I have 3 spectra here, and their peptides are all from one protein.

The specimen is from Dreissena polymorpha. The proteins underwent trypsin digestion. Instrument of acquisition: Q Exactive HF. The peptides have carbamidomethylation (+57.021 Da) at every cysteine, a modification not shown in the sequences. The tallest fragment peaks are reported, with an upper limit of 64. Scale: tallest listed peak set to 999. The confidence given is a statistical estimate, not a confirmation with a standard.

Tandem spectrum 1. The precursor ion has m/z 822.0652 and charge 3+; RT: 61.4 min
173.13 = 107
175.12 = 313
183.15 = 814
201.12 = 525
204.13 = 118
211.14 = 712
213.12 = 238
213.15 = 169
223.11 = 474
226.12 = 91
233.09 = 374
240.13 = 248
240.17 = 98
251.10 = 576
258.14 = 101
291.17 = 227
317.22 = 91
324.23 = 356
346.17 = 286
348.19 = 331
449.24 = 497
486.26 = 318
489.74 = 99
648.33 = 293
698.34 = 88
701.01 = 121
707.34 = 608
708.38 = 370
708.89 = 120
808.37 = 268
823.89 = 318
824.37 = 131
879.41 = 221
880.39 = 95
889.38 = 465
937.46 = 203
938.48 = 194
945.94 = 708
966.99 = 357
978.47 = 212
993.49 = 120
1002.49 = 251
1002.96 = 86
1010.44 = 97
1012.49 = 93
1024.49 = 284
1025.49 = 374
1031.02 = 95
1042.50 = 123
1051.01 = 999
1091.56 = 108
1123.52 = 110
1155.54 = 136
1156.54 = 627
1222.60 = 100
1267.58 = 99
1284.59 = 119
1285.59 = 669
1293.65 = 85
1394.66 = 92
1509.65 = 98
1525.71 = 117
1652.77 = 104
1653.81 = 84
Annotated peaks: [(1051.01, "y_19(2+)"), (183.15, "IP-CO internal"), (211.14, "IP internal"), (945.94, "y_17(2+)"), (251.10, "b_2"), (201.12, "SI internal"), (449.24, "y_5"), (223.11, "a_2"), (889.38, "y_16(2+)"), (233.09, "b_2-H2O"), (324.23, "IPI internal"), (348.19, "y_4"), (648.33, "y_7"), (346.17, "b_3-H2O"), (808.37, "y_8"), (1002.49, "y_18(2+)"), (291.17, "y_3"), (879.41, "y_9"), (1042.50, "y_19-NH3(2+)"), (701.01, "y_19(3+)"), (993.49, "y_18-H2O(2+)"), (204.13, "y_2"), (1123.52, "y_11"), (173.13, "SI-CO internal"), (1509.65, "y_14"), (1010.44, "y_10"), (880.39, "y_16-H2O(2+)"), (1394.66, "y_13")]
Best hit: YSIPIIMHDRDLMACAQTGSGK (prob. 99%)
Apparently also in the isolation window: DIKEMSTEFQDAVK [z=2] - y_3 317.22, b_4 486.26, y_8 937.46, y_9 1024.49, y_10 1155.54, y_11 1284.59

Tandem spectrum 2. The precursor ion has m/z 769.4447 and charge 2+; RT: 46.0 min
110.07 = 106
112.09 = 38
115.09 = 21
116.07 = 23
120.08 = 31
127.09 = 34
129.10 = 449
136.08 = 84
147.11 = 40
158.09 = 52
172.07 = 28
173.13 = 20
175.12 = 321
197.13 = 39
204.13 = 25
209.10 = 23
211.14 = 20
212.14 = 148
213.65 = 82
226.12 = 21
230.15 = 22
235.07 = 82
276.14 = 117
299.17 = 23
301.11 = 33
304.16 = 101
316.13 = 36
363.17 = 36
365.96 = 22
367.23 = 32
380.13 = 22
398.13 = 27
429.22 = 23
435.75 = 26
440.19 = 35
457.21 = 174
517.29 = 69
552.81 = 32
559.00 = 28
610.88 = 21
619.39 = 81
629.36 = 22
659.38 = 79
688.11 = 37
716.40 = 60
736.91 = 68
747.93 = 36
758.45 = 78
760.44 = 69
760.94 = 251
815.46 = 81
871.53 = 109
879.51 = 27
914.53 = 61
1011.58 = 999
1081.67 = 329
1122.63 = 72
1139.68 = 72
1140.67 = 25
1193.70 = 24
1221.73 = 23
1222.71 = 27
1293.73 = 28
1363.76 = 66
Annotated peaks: [(1081.67, "y_11"), (175.12, "y_1"), (760.94, "prec-NH3(2+)"), (457.21, "b_4"), (871.53, "y_9"), (619.39, "y_12(2+)"), (659.38, "y_7"), (758.45, "y_8"), (1122.63, "b_11"), (760.44, "prec-H2O(2+)"), (517.29, "b_10-H2O(2+)"), (1363.76, "b_14"), (158.09, "y_1-NH3"), (112.09, "imm. R-NH3"), (440.19, "b_4-NH3"), (301.11, "b_3"), (552.81, "b_11-H2O(2+)"), (172.07, "b_2"), (879.51, "b_8"), (429.22, "a_4"), (610.88, "y_12-NH3(2+)")]
Best hit: NGERPILVATAVAAR (prob. 99%)

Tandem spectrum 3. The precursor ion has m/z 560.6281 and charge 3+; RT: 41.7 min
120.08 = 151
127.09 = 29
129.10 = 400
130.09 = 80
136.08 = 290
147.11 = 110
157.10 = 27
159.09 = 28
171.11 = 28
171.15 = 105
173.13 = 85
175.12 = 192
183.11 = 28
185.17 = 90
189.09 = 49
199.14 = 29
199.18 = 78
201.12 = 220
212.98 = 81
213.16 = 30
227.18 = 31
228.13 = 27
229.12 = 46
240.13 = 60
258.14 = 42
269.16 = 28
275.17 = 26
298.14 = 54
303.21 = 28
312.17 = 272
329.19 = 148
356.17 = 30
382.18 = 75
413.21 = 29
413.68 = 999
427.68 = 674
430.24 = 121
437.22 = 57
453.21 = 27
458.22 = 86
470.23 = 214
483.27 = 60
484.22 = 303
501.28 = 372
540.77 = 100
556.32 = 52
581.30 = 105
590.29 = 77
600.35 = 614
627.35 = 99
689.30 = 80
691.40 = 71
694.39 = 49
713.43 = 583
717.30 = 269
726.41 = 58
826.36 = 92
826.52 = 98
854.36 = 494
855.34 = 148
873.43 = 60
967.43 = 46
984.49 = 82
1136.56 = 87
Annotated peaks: [(427.68, "b_7(2+)"), (600.35, "y_6"), (713.43, "y_7"), (854.36, "b_7"), (501.28, "y_5"), (484.22, "b_8(2+)"), (312.17, "y_3-NH3"), (717.30, "b_6"), (201.12, "a_2"), (175.12, "y_1"), (329.19, "y_3"), (430.24, "y_4"), (540.77, "b_9(2+)"), (826.52, "y_8"), (826.36, "a_7"), (185.17, "LV-CO internal"), (689.30, "a_6"), (199.18, "LL-CO internal"), (590.29, "b_10(2+)"), (483.27, "y_5-H2O"), (967.43, "b_8"), (229.12, "b_2"), (227.18, "LL internal"), (213.16, "LV internal"), (413.21, "y_4-NH3"), (171.11, "VA internal")]
Best hit: DLDRGCHLLVATPGR (prob. 99%)

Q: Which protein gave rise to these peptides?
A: RNA helicase (DPMN_135998, A0A9D4JDD9).

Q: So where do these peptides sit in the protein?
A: YSIPIIMHDRDLMACAQTGSGK (322-343), DLDRGCHLLVATPGR (426-440), NGERPILVATAVAAR (615-629).

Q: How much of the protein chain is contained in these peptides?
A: 52 of 784 residues covered (7%).